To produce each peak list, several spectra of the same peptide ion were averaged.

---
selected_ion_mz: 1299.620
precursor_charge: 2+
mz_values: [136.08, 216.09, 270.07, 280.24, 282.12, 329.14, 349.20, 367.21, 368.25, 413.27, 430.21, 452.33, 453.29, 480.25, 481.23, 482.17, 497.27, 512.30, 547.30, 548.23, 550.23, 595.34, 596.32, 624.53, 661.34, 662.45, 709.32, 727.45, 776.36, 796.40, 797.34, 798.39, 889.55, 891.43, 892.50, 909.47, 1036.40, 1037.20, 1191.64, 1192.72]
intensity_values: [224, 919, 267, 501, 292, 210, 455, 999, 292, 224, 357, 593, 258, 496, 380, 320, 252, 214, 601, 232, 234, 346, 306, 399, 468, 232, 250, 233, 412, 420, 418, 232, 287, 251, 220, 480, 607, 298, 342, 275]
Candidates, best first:
1. TNVDPSISIPGFVS(+79.97)SQIDNPTTTK (confidence 35%)
2. TNVDPSISIPGFVSS(+79.97)QIDNPTTTK (confidence 35%)
3. TNVDPSIS(+79.97)IPGFVSSQIDNPTTTK (confidence 15%)
Fragment matches for the leading candidate: b2 at 216.09 | y3 at 349.20 | b4-NH3 at 413.27 | b4 at 430.21 | y5 at 547.30 | y5 isotope at 548.23 | y6 at 661.34 | y6 isotope at 662.45 | b7-H2O at 709.32 | b7 at 727.45 | y7 at 776.36 | b8-H2O at 796.40 | y8 at 889.55 | b9-H2O at 909.47 | y19²⁺ or y20-H3PO4²⁺ at 1036.40

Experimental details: The sample analysed here came from Zea mays. The spectra were recorded with HCD fragmentation. The fragment scans are low resolution (about ±0.5 m/z).